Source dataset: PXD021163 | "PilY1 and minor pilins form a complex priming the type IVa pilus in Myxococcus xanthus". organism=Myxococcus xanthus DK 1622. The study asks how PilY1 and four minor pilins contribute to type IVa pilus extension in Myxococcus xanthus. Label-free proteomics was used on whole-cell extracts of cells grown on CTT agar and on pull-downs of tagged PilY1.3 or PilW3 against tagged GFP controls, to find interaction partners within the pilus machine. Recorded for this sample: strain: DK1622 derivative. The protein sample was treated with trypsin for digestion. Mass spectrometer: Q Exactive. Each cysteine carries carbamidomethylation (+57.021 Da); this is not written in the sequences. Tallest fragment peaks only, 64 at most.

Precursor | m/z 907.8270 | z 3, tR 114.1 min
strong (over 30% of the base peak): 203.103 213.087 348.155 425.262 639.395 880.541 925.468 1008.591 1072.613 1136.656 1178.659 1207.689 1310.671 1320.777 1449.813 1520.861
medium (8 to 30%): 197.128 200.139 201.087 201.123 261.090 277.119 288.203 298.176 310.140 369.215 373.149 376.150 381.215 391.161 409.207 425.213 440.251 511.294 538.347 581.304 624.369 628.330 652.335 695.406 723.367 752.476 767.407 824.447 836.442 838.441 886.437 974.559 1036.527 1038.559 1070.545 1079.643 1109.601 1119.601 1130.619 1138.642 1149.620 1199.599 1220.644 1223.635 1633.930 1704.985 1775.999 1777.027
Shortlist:
- TTYPDPVTAAALAELAGAQQITIHLR [firm, 99%]
Modified residues: none; Theoretical neutral mass: 2720.4497 Da; Error: +3.5 ppm; Matched intensity: 62%; Bond coverage: 20 of 25
Assignments: [(197.128, "PV internal"), (201.087, "AE internal"), (201.123, "VT internal"), (203.103, "b2"), (213.087, "PD internal"), (288.203, "y2"), (298.176, "PVT internal"), (310.140, "PDP internal"), (348.155, "b3-H2O"), (369.215, "PVTA internal"), (376.150, "YPD internal"), (409.207, "PDPV internal"), (425.262, "y3"), (440.251, "PVTAA internal"), (538.347, "y4"), (639.395, "y5"), (752.476, "y6"), (880.541, "y7"), (974.559, "y19²⁺"), (1008.591, "y8"), (1072.613, "y21²⁺"), (1079.643, "y9"), (1136.656, "y10"), (1178.659, "y23²⁺"), (1207.689, "y11"), (1320.777, "y12"), (1449.813, "y13"), (1520.861, "y14"), (1633.930, "y15"), (1704.985, "y16"), (1775.999, "y17")]